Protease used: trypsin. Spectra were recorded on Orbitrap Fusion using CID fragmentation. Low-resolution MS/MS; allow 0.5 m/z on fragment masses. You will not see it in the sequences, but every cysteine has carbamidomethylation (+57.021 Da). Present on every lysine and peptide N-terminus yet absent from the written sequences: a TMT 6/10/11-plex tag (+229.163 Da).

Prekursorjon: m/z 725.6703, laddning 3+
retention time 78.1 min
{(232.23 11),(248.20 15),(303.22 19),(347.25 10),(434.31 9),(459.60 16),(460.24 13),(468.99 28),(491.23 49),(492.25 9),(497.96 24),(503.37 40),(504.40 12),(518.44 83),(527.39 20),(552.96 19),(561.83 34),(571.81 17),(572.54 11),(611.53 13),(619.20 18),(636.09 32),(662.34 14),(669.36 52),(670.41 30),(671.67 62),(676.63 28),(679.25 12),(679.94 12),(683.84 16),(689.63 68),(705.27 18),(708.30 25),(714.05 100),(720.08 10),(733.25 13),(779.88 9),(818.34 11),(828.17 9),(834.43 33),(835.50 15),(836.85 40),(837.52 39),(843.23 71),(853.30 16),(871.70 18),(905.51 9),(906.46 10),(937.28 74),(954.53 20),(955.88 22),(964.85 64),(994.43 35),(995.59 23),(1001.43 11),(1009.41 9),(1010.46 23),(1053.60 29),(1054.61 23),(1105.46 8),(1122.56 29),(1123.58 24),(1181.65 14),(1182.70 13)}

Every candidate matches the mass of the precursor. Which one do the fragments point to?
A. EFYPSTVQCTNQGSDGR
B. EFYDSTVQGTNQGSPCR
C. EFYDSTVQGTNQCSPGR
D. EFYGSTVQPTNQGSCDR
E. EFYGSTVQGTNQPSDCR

A
Compare the matched b and y ions: 18 for A, 6 for B, 7 for C, 4 for D and 2 for E.

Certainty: very strong, 99%
Marked peaks: 232.23 (y2), 347.25 (y3), 434.31 (y4), 491.23 (y5), 492.25 (y5 iso1), 497.96 (y9 2+), 552.96 (y10-H2O 2+), 561.83 (y10 2+), 611.53 (y11 2+), 619.20 (y6), 669.36 (b3), 671.67 (b9 2+), 705.27 (y13 2+), 733.25 (y7), 834.43 (y8), 843.23 (b12 2+), 871.70 (b13 2+), 954.53 (b6), 994.43 (y9), 995.59 (y9 iso1), 1001.43 (b16 2+), 1053.60 (b7), 1054.61 (b7 iso1), 1105.46 (y10-NH3), 1122.56 (y10), 1123.58 (y10 iso1), 1181.65 (b8), 1182.70 (b8 iso1)